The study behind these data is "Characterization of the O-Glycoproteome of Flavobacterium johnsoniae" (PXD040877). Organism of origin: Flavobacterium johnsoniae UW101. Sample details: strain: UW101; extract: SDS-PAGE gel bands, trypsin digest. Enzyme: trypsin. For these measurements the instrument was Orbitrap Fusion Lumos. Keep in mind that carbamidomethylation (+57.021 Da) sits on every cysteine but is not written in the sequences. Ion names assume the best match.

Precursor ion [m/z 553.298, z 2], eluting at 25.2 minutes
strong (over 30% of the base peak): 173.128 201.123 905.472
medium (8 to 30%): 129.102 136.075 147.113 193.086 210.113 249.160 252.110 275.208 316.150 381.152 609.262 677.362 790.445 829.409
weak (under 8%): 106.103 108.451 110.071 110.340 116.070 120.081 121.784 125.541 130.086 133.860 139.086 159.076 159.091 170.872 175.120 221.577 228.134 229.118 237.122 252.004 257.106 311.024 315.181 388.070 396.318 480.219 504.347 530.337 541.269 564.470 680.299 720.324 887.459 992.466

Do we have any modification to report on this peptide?
Modifications to report: none.

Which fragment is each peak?
  129.102 y1-H2O
  130.086 y1-NH3
  147.113 y1
  159.091 immonium W
  173.128 a2
  201.123 b2
  229.118 int(DI)
  275.208 y2
  315.181 int(WK)
  316.150 b3
  677.362 y5
  790.445 y6
  887.459 y7-H2O
  905.472 y7

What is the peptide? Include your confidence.
TVDISEWKK
P(correct): 0.99

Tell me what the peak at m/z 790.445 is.
The identity of the m/z 790.445 peak is y6: the last 6 residues (ISEWKK), charge 1+.

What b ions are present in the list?
b2 and b3.